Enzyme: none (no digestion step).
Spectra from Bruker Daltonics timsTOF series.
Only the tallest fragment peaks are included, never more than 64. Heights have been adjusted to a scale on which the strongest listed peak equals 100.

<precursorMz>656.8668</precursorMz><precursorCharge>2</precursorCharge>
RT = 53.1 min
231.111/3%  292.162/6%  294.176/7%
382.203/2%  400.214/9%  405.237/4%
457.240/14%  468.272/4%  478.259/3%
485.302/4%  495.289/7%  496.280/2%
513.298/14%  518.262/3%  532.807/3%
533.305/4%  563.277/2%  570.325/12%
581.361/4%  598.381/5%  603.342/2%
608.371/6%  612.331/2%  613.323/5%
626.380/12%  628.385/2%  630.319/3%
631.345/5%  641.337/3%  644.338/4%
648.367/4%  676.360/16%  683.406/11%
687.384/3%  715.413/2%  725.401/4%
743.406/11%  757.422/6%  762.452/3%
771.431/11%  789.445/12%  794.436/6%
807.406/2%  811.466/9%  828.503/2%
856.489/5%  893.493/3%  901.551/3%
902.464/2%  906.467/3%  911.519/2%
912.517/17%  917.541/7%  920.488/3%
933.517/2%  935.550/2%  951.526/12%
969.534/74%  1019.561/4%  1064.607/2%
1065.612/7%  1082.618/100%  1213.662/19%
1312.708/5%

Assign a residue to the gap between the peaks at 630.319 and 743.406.
The gap equals 113.087 and corresponds to leucine or isoleucine (L/I), which has a residue mass of 113.084.

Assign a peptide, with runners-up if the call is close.
VMLGTQLLYKF
Estimated confidence: 99%

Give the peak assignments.
ion	m/z
b2	231.111
int. YK	292.162
y2	294.176
int. LGTQ	400.214
y3	457.240
y9-18^2+	532.807
y9-17^2+	533.305
y4	570.325
b6	630.319
y5	683.406
a7	715.413
b7-18	725.401
b7	743.406
y6-17	794.436
y6	811.466
a8	828.503
b8	856.489
y7	912.517
y8-18	951.526
y8	969.534
b9	1019.561
y9-18	1064.607
y9	1082.618
y10	1213.662
p	1312.708

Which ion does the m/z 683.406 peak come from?
For m/z 683.406, the assignment is y5: the last 5 residues (LLYKF), charge 1+.